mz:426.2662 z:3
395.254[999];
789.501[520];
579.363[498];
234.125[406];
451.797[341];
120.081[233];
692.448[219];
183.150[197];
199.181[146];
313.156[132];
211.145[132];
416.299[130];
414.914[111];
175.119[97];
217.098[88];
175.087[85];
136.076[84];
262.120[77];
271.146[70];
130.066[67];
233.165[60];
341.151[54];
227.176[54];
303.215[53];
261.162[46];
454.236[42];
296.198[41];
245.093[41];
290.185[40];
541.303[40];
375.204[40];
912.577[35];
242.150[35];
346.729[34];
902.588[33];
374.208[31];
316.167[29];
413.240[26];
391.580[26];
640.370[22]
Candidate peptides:
- NFILPIYLKR (99%)
Modifications: none
Precursor error: +5.0 ppm
Matched intensity: 83%
Backbone bonds with an ion: 8 of 9
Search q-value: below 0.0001
Observed mass: 1275.777 Da
Labelled peaks: 175.119 y1, 303.215 y2, 416.299 y3, 579.363 y4, 290.185 y4 2+, 692.448 y5, 346.729 y5 2+, 789.501 y6, 395.254 y6 2+, 902.588 y7, 451.797 y7 2+, 262.120 b2, 375.204 b3, 245.093 b2-NH3, 234.125 a2, 183.150 internal-LP-CO, 199.181 internal-IL-CO, 211.145 internal-LP, 227.176 internal-IL, 233.165 internal-FI-CO, 261.162 internal-FI, 374.208 internal-PIY, 120.081 imm. F, 136.076 imm. Y

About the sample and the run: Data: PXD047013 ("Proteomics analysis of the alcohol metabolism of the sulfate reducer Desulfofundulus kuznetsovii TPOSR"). organism=Desulfofundulus sp. TPOSR. Experimental condition: strain: TPOSR (DSM 110707); genome: GCF_011393055.1; material: cells; treatment: lactate (20 mM) as electron donor; time: mid-exponential phase. Peptides were generated by digestion with trypsin. Acquisition details: instrument Orbitrap Exploris 480, fragmentation HCD.